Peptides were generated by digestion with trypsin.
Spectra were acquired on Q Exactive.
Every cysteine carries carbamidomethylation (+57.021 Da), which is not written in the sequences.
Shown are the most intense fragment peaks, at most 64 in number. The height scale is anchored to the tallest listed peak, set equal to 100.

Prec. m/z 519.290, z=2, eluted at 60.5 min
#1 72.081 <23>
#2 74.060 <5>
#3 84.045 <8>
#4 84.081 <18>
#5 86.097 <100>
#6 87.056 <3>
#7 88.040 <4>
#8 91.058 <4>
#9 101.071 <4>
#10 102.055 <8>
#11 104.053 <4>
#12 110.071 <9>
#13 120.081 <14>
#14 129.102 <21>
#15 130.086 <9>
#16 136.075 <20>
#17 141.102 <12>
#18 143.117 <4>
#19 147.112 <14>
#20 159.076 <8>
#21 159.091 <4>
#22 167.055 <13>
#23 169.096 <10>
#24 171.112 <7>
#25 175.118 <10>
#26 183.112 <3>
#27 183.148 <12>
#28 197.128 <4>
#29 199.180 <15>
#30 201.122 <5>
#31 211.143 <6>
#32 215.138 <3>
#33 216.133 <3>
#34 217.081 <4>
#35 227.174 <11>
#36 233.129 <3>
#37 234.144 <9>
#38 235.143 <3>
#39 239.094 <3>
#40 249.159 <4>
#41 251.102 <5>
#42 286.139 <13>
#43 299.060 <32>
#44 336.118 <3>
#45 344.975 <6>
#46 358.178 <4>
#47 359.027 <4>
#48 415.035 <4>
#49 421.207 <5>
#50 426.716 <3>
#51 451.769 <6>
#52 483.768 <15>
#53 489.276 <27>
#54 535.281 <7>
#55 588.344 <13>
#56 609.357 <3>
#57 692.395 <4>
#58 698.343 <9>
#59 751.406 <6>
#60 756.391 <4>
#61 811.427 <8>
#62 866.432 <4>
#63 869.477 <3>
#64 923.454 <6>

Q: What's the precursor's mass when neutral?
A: (m/z − 1.00728) × 2 = 1036.565 Da.

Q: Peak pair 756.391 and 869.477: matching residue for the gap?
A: The gap is 113.086, which matches leucine or isoleucine (L/I), residue mass 113.084.

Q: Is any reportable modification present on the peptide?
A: The answer is yes: oxidation on M4.

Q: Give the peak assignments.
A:
m/z 147.112: y1 +K
m/z 234.144: y2 +S
m/z 609.357: y5 +VYI
m/z 756.391: y6 +M[Oxidation]
m/z 869.477: y7 +L
m/z 483.768: y8++ +P
m/z 169.096: b2 +AP
m/z 129.102: y1-H2O
m/z 130.086: y1-NH3
m/z 216.133: y2-H2O
m/z 692.395: y6-CH4SO
m/z 451.769: y8-CH4SO++
m/z 141.102: a2
m/z 358.178: int. PLM[Oxidation]
m/z 72.081: imm. V
m/z 84.081: imm. K-NH3
m/z 86.097: imm. L/I
m/z 104.053: imm. M
m/z 136.075: imm. Y

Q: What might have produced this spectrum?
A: APLM[Oxidation]VYISK
How sure: 0.99

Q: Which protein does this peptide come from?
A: Elongation factor 2 (A0A1S6JYU2), residues 392 to 400 (other genes whose proteins hold it: 1).

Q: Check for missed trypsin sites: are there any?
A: No, none.

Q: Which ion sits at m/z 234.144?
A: m/z 234.144 is y2: the last 2 residues (SK), charge 1+.